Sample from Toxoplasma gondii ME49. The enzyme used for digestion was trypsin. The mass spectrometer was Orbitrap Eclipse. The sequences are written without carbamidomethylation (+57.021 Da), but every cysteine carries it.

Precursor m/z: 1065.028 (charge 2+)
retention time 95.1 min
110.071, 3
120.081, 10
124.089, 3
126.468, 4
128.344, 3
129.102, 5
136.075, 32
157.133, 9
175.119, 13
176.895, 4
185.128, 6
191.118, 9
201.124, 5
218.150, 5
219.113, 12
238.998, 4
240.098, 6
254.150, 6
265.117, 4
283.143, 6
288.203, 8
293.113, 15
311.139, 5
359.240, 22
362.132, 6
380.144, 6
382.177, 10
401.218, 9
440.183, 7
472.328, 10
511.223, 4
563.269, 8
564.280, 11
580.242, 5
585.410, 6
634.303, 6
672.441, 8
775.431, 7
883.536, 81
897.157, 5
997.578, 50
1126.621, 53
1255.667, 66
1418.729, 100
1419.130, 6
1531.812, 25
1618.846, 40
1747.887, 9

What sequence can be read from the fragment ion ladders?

The precursor is at m/z 1065.028, its charge is 2+, and its neutral mass is 2128.041 Da.

y series | from C-terminus | start H2O + H+ (19.018):
y1 175.119: +156.101 = R
y2 288.203: +113.084 = L/I
y3 359.240: +71.037 = A
y4 472.328: +113.088 = L/I
y5 585.410: +113.082 = L/I
y6 672.441: +87.031 = S
y8 883.536: +211.095 = a gap that could be N + P
y9 997.578: +114.042 = N
y10 1126.621: +129.043 = E
y11 1255.667: +129.046 = E
y12 1418.729: +163.062 = Y
y13 1531.812: +113.083 = L/I
y14 1618.846: +87.034 = S
y15 1747.887: +129.041 = E
The gap from the last y ion to the whole peptide (MH+) is 381.16, which corresponds to a stretch of undetermined residues

Start at 1.007 (a proton) and follow the b series from the N-terminus:
b2 219.113: +218.106 = a gap that could be A + F
b3 382.177: +163.064 = Y
b4 511.223: +129.046 = E

These steps get as far as {218.106}YESLYEEN{211.095}SLLALR, leaving the gaps open. Mass does not tell L from I, so L stands for either.

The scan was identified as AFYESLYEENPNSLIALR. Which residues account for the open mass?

The gap of 218.106 is AF, calculated 218.106.
The gap of 211.095 is PN, calculated 211.096.
The peptide's calculated mass is 2128.048 Da.

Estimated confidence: 0.99
Annotated peaks:
- 120.08: imm(F)
- 136.08: imm(Y)
- 157.13: int. IA-CO
- 175.12: y1+
- 185.13: int. IA
- 191.12: a2+
- 201.12: int. SL
- 219.11: b2+
- 265.12: int. YE-CO
- 283.14: int. FY-CO
- 288.20: y2+
- 293.11: int. YE
- 311.14: int. FY
- 359.24: y3+
- 362.13: int. YES-H2O
- 380.14: int. YES
- 382.18: b3+
- 440.18: int. FYE
- 472.33: y4+
- 511.22: b4+
- 580.24: b5-H2O+
- 585.41: y5+
- 672.44: y6+
- 883.54: y8+
- 997.58: y9+
- 1126.62: y10+
- 1255.67: y11+
- 1418.73: y12+
- 1531.81: y13+
- 1618.85: y14+
- 1747.89: y15+